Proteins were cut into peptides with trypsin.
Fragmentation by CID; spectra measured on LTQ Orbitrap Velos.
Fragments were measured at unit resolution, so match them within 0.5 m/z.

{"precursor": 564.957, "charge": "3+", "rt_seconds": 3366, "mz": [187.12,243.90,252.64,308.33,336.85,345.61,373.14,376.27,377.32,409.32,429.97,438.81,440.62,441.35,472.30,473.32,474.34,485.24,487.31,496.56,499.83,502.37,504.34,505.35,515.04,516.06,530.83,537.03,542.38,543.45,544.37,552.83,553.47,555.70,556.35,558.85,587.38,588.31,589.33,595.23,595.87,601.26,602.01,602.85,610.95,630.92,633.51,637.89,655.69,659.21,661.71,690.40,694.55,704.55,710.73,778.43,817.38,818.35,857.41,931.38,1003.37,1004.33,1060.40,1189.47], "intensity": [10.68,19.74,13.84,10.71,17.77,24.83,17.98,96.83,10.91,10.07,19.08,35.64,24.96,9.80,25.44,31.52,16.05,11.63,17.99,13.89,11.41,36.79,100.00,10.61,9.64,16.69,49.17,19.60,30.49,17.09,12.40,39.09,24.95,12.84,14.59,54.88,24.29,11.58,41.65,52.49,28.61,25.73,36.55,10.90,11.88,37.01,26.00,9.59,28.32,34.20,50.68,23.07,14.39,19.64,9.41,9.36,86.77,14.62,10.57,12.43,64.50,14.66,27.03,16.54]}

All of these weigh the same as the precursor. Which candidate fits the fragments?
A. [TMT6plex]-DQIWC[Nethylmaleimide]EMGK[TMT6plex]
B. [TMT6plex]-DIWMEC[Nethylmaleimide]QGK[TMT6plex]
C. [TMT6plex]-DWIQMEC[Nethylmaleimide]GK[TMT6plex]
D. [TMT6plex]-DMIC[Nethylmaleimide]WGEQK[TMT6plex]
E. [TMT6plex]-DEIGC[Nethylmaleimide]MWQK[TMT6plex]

D = [TMT6plex]-DMIC[Nethylmaleimide]WGEQK[TMT6plex].

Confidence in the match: secure
Fragment matches:
252.64,y2++
336.85,y4-H2O++
345.61,y4++
376.27,y1
377.32,y1 iso1
409.32,b4++
438.81,y5++
487.31,y2-NH3
502.37,b5++
504.34,y2
505.35,y2 iso1
530.83,b6++
552.83,y6++
558.85,p-H2O+++
589.33,b3
595.23,b7++
633.51,y3
659.21,b8++
690.40,y4
817.38,b4
818.35,b4 iso1
1003.37,b5
1004.33,b5 iso1
1060.40,b6
1189.47,b7